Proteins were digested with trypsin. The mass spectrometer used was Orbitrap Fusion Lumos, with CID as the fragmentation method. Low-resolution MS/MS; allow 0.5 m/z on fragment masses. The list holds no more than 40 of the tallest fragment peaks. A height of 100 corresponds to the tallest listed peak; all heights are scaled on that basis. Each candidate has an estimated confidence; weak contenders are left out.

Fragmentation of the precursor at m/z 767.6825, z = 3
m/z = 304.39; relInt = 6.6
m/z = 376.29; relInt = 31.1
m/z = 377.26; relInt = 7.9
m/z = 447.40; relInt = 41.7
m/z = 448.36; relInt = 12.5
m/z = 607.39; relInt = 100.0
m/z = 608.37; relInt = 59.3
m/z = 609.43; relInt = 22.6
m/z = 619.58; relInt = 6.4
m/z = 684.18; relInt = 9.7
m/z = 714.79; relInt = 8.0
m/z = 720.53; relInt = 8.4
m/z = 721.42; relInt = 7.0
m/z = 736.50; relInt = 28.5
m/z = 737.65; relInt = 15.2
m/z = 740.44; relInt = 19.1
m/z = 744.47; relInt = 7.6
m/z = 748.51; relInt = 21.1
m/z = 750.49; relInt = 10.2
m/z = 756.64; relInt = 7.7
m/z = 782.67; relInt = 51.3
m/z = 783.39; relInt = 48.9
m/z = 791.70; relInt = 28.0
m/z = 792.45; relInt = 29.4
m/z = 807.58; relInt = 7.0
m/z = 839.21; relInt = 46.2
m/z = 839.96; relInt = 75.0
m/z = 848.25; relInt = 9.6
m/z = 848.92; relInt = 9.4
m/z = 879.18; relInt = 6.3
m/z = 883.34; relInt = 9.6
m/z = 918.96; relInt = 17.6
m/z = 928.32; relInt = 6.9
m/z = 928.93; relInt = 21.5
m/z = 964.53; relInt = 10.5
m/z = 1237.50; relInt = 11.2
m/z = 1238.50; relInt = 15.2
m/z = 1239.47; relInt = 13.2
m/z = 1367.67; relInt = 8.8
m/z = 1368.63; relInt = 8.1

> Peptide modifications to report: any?
Yes, record acetylation on the N-terminus, carbamidomethylation on C15 and a TMT 6/10/11-plex tag on K17.

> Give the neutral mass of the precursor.
It comes to 2300.026 Da, via (m/z − 1.00728) × 3.

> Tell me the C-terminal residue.
The residue is lysine (K).

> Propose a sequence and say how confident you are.
1) (+42.01)-MENEPDHENVEQSLC(+57.02)AK(+229.16) (confidence 0.99)

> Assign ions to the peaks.
  304.39 y_3++
  376.29 y_1+
  377.26 y_1+ 13C
  447.40 y_2+
  607.39 y_3+
  619.58 b_10++
  684.18 b_11++
  720.53 y_4+
  782.67 b_13-H2O++
  791.70 b_13++
  807.58 y_5+
  839.21 b_14-H2O++
  848.25 b_14++
  918.96 b_15-H2O++
  928.32 b_15++
  1237.50 b_10+

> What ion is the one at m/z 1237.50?
m/z 1237.50 is b_10+: the first 10 residues (MENEPDHENV), charge 1+.

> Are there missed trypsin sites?
Zero.